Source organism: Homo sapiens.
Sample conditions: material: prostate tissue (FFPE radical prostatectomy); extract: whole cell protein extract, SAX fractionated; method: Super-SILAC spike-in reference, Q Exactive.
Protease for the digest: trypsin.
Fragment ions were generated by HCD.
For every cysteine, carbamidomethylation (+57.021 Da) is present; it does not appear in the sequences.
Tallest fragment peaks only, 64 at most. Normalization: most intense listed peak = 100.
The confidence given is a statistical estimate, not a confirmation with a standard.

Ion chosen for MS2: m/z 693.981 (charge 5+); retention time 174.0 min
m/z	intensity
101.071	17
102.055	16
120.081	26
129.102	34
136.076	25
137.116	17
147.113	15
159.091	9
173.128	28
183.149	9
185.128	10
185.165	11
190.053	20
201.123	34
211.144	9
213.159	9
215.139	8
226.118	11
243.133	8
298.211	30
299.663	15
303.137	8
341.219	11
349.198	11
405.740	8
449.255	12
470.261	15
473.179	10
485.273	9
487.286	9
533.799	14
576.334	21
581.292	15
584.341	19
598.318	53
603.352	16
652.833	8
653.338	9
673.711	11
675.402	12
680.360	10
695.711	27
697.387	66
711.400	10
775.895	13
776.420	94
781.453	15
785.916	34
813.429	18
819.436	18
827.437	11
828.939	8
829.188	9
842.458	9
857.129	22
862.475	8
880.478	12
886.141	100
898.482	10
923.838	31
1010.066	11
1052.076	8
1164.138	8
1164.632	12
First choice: [Acetyl]-AKVEQVLSLEPQHELKFRGPFTDVVTTNLK
Chance of being right: 90%
Measured neutral mass: 3464.869 Da; Order not fixed by the main ion series: A1-V3, P11-V24, T26-L29
Peak identities:
m/z 101.071: imm. Q
m/z 102.055: imm. E
m/z 120.081: imm. F
m/z 129.102: y1-H2O
m/z 147.113: y1
m/z 173.128: int. LS-CO
m/z 185.165: int. VL-CO
m/z 201.123: int. LS
m/z 213.159: int. VL
m/z 215.139: int. LE-CO
m/z 226.118: int. PQ
m/z 243.133: int. LE
m/z 299.663: b5 2+
m/z 341.219: b3
m/z 349.198: b6 2+
m/z 405.740: b7 2+
m/z 449.255: b8 2+
m/z 470.261: b4
m/z 485.273: int. KVEQ
m/z 576.334: y5
m/z 581.292: b5-NH3
m/z 598.318: b5
m/z 675.402: y6
m/z 680.360: b6-NH3
m/z 697.387: b6
m/z 776.420: y20 3+
m/z 819.436: y21 3+
m/z 857.129: y22 3+
m/z 880.478: b8-NH3
m/z 886.141: y23 3+
m/z 923.838: y24 3+
m/z 1164.138: y20 2+
m/z 1164.632: y20 2+ isotope